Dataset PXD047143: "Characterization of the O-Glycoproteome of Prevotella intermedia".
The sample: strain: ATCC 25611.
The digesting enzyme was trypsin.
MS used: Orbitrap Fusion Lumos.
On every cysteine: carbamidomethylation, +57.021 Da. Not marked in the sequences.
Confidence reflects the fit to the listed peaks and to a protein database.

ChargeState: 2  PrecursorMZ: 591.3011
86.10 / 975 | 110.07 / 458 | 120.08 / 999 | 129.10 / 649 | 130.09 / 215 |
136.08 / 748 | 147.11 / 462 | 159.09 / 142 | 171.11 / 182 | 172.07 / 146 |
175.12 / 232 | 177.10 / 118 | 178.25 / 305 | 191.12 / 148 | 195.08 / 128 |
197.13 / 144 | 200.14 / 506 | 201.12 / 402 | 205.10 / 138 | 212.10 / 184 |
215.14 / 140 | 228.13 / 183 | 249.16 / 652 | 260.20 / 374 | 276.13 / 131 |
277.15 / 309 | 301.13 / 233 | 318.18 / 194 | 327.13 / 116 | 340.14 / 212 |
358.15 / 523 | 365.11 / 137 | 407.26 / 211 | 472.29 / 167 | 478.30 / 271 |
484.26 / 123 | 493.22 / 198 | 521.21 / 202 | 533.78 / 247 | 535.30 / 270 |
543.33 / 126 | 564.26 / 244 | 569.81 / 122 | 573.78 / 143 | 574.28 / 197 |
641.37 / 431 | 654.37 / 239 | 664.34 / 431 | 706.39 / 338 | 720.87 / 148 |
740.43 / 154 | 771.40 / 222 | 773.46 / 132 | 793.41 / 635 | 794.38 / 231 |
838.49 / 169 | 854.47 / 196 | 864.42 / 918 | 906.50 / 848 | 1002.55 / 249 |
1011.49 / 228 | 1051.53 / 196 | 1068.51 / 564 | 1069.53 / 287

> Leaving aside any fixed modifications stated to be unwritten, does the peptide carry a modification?
The answer is no.

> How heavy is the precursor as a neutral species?
That works out to 1180.588 Da: (m/z − 1.00728) × 2.

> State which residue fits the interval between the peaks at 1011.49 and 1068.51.
The step is 57.02; glycine (G) has residue mass 57.02 and matches it.

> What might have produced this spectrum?
1. LGFAEENVFR, high

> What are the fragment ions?
175.12 y1, 535.30 y4, 664.34 y5, 864.42 y7, 1011.49 y8, 1068.51 y9, 171.11 b2, 318.18 b3, 276.13 int GFA, 86.10 immonium L/I, 120.08 immonium F
Probable co-eluting peptide: NPDNVYAFLK, charge 2, m/z 590.80; its peaks: 147.11 y1, 212.10 b2, 260.20 y2, 327.13 b3, 407.26 y3, 478.30 y4, 641.37 y5, 740.43 y6, 854.47 y7